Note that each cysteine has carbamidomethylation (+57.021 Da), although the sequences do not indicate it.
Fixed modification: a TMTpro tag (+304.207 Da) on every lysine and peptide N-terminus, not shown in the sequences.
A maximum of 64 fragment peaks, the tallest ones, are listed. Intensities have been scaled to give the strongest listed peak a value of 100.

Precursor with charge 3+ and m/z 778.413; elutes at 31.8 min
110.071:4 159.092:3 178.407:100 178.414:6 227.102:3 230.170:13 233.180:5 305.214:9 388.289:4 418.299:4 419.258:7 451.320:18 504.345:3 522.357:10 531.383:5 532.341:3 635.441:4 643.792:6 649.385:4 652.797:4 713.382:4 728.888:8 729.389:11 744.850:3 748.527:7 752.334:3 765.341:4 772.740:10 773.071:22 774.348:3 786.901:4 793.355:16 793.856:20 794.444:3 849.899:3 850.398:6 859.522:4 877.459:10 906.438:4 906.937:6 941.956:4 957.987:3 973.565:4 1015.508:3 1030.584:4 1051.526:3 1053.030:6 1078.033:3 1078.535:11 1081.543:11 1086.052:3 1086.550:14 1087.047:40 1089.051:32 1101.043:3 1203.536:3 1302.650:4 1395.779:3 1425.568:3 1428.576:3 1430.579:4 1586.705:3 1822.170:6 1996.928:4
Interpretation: NLTEDNSQNQDLIAK plus a sodium ion in place of a proton (+21.982 Da), site not determined
Match confidence: 90%
Protein: Ataxin-10 (ATXN10, Q9UBB4) | Position in protein: 424-438 | Taxon: Homo sapiens | Observed mass: 2332.217 Da
Marked peaks:
110.071 4 ?
159.092 3 ?
178.407 100 ?
178.414 6 ?
227.102 3 ?
230.170 13 ?
233.180 5 ?
305.214 9 cleaved tag
388.289 4 ?
418.299 4 ?
419.258 7 b1
451.320 18 y1
504.345 3 a2
522.357 10 y2
531.383 5 ?
532.341 3 b2
635.441 4 y3
643.792 6 ?
649.385 4 ?
652.797 4 ?
713.382 4 ?
728.888 8 y10++
729.389 11 y10++ iso1
744.850 3 ?
748.527 7 y4
752.334 3 ?
765.341 4 ?
772.740 10 precursor-NH3+++
773.071 22 precursor-NH3+++ iso1
774.348 3 ?
786.901 4 ?
793.355 16 ?
793.856 20 ?
794.444 3 ?
849.899 3 ?
850.398 6 ?
859.522 4 ?
877.459 10 b5
906.438 4 ?
906.937 6 ?
941.956 4 ?
957.987 3 y14++
973.565 4 ?
1015.508 3 ?
1030.584 4 ?
1051.526 3 ?
1053.030 6 ?
1078.033 3 ?
1078.535 11 b7
1081.543 11 ?
1086.052 3 ?
1086.550 14 ?
1087.047 40 ?
1089.051 32 ?
1101.043 3 ?
1203.536 3 ?
1302.650 4 ?
1395.779 3 ?
1425.568 3 ?
1428.576 3 ?
1430.579 4 ?
1586.705 3 ?
1822.170 6 ?
1996.928 4 ?

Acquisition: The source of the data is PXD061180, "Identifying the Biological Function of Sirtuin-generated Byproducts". Species: Homo sapiens. Sample details: strain: HCT116; material: cell lysate; extract: soluble fraction after 48-58 °C heat gradient; multiplexed treatments: water control, O-acetyl-ADP-ribose, ADP-ribose, nicotinamide, NAD, AMP (1 mM each). The proteins underwent trypsin digestion. Instrument = Orbitrap Fusion Lumos; fragmentation = HCD.